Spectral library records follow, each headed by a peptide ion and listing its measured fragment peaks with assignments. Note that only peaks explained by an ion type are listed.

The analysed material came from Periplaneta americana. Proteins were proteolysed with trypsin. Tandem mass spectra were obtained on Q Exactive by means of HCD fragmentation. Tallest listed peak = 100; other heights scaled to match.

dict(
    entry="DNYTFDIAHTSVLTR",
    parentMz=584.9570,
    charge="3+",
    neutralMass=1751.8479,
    mz_array=np.array([110.072,120.081,136.076,175.119,202.082,209.104,212.068,213.051,230.077,263.104,364.152,398.225,407.232,442.753,499.294,556.811,575.353,621.340,630.336,676.396,680.859,813.457,884.490]),
    intensity_array=np.array([47,10,74,11,14,9,11,20,100,10,33,10,20,14,35,10,13,14,48,57,29,63,55]),
    ann=["Imm-H","Imm-F","Imm-Y","y1","a2","internal-AH","b2-H2O","b2-NH3","b2","internal-FD","internal-TFD","y7-H2O++","y7++","y8++","y9++","y10++","y5","y11-H2O++","y11++","y6","y12++","y7","y8"]
)
Conf.: 99%

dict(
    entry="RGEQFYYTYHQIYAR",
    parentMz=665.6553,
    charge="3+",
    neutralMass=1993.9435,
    mz_array=np.array([110.071,120.081,136.076,175.119,266.126,391.184,392.193,394.214,409.219,471.229,514.232,522.304,523.232,618.302,633.335,650.363,659.652,659.985,673.299,737.321,753.364,781.364,787.421,944.415,950.480,1027.458,1045.463,1051.519,1208.537,1214.578]),
    intensity_array=np.array([59,13,100,6,7,6,4,27,14,7,5,32,4,34,5,61,6,24,7,12,6,52,50,16,15,6,21,21,34,8]),
    ann=["Imm-H","Imm-F","Imm-Y","y1","internal-HQ","b6++","y3-NH3","y6++","y3","b4","b8-H2O++","y4","b8++","b5","y5-NH3","y5","prec-H2O+++","prec-NH3+++","b10++","b11++","a6","b6","y6","b7","y7","b8-H2O","b8","y8","b9","y9"]
)
Conf.: 99%